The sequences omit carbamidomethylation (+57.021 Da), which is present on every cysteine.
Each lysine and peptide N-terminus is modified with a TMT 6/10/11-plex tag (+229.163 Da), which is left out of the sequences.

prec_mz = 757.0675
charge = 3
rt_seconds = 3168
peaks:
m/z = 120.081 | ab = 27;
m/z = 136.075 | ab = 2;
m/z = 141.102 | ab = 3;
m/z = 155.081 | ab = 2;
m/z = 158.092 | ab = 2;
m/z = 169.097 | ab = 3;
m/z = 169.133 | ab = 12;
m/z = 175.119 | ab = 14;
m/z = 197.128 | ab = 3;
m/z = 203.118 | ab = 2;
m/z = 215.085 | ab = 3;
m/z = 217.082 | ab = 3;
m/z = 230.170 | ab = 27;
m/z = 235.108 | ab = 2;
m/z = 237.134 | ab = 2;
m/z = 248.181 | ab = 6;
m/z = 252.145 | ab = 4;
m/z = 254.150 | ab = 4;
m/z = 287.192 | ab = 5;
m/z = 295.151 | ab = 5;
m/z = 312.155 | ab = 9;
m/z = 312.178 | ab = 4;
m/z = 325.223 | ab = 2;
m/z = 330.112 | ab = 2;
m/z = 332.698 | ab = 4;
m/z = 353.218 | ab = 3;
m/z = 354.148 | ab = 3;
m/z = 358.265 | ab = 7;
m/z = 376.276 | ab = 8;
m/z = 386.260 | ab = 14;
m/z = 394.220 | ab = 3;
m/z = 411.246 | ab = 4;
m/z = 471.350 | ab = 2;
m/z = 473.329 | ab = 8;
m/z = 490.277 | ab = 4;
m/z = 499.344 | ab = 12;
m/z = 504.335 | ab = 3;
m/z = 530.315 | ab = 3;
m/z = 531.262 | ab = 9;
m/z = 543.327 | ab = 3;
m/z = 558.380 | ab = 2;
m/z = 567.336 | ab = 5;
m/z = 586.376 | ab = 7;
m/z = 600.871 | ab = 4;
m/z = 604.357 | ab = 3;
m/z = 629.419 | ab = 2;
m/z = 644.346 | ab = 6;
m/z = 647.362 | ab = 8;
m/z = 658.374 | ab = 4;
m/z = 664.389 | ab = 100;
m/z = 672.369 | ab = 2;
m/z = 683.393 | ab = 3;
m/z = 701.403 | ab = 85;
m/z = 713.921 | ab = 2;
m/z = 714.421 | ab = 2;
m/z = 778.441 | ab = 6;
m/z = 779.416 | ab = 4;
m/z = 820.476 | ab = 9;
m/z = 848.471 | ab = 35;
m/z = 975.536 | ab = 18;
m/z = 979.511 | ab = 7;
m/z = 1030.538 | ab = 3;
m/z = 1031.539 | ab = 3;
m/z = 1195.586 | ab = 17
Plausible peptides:
#1 GVLSDFMTDVPVDPGVVHR (99%)
Mods: only the fixed ones
Elemental formula: C98[13C]4H162N25[15N]O30S
Calculated mass: 2268.1775 Da
Error: +1.4 ppm
Explained intensity: 82%
Backbone bonds with an ion: 15 of 18
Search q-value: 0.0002
Protein match: Tumor protein D54 (Tpd52l2, Q6PCT3)
Residues: 16-34
Protein's organism: Rattus norvegicus
Measured neutral mass: 2268.181 Da
Peak labels:
- 175.119: y1
- 312.178: y2
- 411.246: y3
- 567.336: y5
- 664.389: y6
- 332.698: y6 2+
- 779.416: y7
- 975.536: y9
- 287.192: b1
- 386.260: b2
- 499.344: b3
- 586.376: b4
- 701.403: b5
- 848.471: b6
- 979.511: b7
- 1195.586: b9
- 158.092: y1-NH3
- 295.151: y2-NH3
- 394.220: y3-NH3
- 647.362: y6-NH3
- 683.393: b5-H2O
- 358.265: a2
- 471.350: a3
- 558.380: a4
- 820.476: a6
- 155.081: internal PG
- 169.133: internal VP-CO
- 197.128: internal VP
- 217.082: internal TD
- 237.134: internal VH
- 254.150: internal PGV
- 312.155: internal DVP
- 353.218: internal PGVV
- 490.277: internal PGVVH
- 120.081: imm(F)
- 230.170: tag ion

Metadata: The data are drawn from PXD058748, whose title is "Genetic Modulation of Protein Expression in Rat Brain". Organism of origin: Rattus norvegicus. Sample details: material: whole brain. Proteins were cut into peptides with trypsin. The measurements used Orbitrap Fusion as the mass spectrometer and HCD for fragmentation.